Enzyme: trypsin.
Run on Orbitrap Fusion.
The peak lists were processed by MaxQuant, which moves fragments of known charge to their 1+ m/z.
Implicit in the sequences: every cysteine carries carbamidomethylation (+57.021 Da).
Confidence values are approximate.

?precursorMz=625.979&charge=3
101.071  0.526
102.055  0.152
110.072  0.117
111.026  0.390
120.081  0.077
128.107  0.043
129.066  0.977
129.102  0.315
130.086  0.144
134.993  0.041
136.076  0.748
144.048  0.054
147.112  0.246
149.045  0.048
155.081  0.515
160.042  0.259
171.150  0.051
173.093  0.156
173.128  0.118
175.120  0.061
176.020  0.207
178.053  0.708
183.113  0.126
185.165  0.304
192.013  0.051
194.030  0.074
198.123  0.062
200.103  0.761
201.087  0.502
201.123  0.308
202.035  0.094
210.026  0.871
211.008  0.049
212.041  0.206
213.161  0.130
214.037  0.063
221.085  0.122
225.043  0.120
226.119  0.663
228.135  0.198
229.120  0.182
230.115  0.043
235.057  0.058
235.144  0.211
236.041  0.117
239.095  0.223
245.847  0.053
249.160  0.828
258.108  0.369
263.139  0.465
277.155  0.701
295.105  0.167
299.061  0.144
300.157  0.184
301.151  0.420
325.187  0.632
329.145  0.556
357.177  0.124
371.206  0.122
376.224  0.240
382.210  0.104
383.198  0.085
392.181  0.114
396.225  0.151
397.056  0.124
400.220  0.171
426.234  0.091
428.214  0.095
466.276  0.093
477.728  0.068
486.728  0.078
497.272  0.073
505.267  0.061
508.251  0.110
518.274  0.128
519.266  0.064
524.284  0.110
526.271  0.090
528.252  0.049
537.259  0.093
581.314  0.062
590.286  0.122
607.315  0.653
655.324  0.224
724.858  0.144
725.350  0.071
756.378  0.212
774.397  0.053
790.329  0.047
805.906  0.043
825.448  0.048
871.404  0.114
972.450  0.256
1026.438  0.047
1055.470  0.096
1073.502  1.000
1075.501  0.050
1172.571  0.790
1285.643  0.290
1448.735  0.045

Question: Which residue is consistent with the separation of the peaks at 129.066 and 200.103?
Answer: Gap 71.037: alanine (A), residue mass 71.037.

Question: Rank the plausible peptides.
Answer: AGAEVYIVTTDTHFSHK (0.99)

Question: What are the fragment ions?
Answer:
147.112  y1
371.206  y3
518.274  y4
655.324  y5
756.378  y6
871.404  y7
972.450  y8
486.728  y8++
1073.502  y9
537.259  y9++
1172.571  y10
1285.643  y11
1448.735  y12
724.858  y12++
774.397  y13++
129.066  b2
200.103  b3
329.145  b4
428.214  b5
129.102  y1-H2O
130.086  y1-NH3
477.728  y8-H2O++
528.252  y9-H2O++
101.071  a2
301.151  a4
400.220  a5
258.108  int(GAE)
300.157  int(AEV)
357.177  int(GAEV)
376.224  int(VYI)
392.181  int(EVY)
505.267  int(EVYI)
102.055  immonium E
110.072  immonium H
120.081  immonium F
136.076  immonium Y

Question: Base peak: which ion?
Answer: Peak m/z 1073.502 -> y9: the last 9 residues (TTDTHFSHK), charge 1+.

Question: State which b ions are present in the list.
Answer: b2, b3, b4 and b5.

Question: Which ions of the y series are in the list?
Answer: y1, y3, y4, y5, y6, y7, y8, y9, y10, y11, y12 and y13.